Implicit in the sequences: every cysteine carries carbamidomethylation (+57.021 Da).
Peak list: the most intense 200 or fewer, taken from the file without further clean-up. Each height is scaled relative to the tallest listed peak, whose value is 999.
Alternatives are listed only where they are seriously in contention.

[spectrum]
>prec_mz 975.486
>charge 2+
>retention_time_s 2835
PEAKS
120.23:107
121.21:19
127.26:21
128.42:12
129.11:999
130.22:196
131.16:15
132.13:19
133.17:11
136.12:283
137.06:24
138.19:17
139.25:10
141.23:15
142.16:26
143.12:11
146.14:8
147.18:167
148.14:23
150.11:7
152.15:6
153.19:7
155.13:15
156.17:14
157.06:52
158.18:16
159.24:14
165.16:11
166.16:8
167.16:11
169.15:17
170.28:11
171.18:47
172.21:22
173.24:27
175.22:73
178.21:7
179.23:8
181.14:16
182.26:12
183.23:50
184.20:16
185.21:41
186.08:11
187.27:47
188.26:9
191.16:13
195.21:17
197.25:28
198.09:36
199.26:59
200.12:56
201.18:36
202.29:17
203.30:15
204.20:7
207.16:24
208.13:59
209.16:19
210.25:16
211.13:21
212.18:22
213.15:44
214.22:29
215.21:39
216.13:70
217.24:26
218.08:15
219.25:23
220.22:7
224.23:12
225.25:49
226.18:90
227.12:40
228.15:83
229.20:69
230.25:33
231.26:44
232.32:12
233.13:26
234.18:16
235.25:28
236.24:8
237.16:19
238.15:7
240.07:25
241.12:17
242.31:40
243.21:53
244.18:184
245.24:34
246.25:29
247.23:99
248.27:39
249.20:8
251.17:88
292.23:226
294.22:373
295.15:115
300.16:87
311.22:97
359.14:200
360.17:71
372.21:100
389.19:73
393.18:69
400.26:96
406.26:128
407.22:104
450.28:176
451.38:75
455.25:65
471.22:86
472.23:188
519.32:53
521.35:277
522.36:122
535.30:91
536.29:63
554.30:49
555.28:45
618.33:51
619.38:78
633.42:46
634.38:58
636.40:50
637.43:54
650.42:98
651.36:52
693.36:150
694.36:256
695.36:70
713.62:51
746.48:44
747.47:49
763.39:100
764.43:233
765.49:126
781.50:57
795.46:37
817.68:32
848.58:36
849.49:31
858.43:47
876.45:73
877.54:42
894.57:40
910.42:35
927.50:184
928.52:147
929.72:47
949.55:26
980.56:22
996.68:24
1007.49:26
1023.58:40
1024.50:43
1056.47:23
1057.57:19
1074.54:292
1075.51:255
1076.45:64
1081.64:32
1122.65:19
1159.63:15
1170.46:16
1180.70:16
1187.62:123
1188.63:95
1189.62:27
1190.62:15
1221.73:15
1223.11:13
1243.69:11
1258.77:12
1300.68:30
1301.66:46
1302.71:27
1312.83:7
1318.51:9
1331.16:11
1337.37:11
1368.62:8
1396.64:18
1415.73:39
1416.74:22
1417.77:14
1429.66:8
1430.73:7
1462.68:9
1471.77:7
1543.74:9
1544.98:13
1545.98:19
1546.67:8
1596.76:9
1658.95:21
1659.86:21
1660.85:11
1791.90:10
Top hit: YKNEDLIFYAGDAGVFK, near certain
Calculated monoisotopic mass: 1948.9571 Da
Explained intensity: 43%
Backbone bonds with an ion: 15 of 16
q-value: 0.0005
Precursor neutral mass: 1948.957 Da
Residues the ladder does not order: Y1-K2
Peak labels:
120.23: imm. F
129.11: y1-H2O+
147.18: y1+
292.23: b2+
294.22: y2+
389.19: b3-NH3+
393.18: y3+
406.26: b3+
450.28: y4+
521.35: y5+
522.36: y5+ iso1
535.30: b4+
618.33: y6-H2O+
619.38: y6-NH3+
633.42: b5-NH3+
636.40: y6+
650.42: b5+
651.36: b5+ iso1
693.36: y7+
747.47: y8-NH3+
763.39: b6+
764.43: y8+
765.49: y8+ iso1
848.58: a7+
858.43: b7-H2O+
876.45: b7+
877.54: b7+ iso1
910.42: y9-NH3+
927.50: y9+
1023.58: b8+
1056.47: y10-H2O+
1074.54: y10+
1187.62: y11+
1188.63: y11+ iso1
1300.68: y12+
1415.73: y13+
1416.74: y13+ iso1
1658.95: y15+
1659.86: y15+ iso1

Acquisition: Source organism: Flavobacterium sp. 316. The sample: strain: DSM2064 (UW101); treatment: phosphate replete; dose: 1.4 mM KH2PO4; medium: Minimal A medium with glucose. Proteolytic enzyme: trypsin. Run on Orbitrap Fusion ETD. The fragment scans are low resolution (about ±0.5 m/z).